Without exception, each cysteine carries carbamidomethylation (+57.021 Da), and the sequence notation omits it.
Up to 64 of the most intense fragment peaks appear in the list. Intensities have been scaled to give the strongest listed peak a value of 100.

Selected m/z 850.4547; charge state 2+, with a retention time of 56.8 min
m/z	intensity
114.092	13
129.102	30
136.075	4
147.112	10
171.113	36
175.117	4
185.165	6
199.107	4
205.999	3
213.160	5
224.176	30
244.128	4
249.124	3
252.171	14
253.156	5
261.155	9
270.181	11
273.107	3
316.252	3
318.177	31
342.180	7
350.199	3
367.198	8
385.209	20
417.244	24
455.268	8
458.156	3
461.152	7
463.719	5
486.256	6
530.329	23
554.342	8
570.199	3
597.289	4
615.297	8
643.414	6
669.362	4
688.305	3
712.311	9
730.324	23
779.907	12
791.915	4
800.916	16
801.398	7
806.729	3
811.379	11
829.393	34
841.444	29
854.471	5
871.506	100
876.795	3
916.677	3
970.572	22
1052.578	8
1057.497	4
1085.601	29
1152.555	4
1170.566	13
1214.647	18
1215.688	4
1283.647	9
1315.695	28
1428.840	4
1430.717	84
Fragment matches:
147.112,y1
261.155,y2
318.177,y3
417.244,y4
530.329,y5
643.414,y6
871.506,y8
970.572,y9
1085.601,y10
1214.647,y11
1315.695,y12
1430.717,y13
779.907,y14 2+
270.181,b2
385.209,b3
486.256,b4
615.297,b5
730.324,b6
829.393,b7
463.719,b8 2+
1057.497,b9
1170.566,b10
1283.647,b11
129.102,y1-H2O
244.128,y2-NH3
854.471,y8-NH3
252.171,b2-H2O
253.156,b2-NH3
367.198,b3-H2O
597.289,b5-H2O
712.311,b6-H2O
811.379,b7-H2O
1152.555,b10-H2O
114.092,a1
801.398,a7
841.444,precursor-H2O 2+
185.165,internal-LV-CO
213.160,internal-LV
455.268,internal-PMIL
461.152,internal-DTED
Possible identities:
1. (ac)-VKDTEDVPMILVGNK	0.99
PTMs: acetylation on the N-terminus | Molecular formula: C74H126N18O25S | Monoisotopic mass: 1698.8862 Da | Precursor error: +5.1 ppm | Source protein: Ras-related protein Rap-1A (RAP1A, P62834) | Position in protein: 103-117 | Observed mass: 1698.895 Da | Order not fixed by the main ion series: none

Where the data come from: The sample derives from Homo sapiens. The protease here was trypsin. For these spectra the fragmentation method was HCD.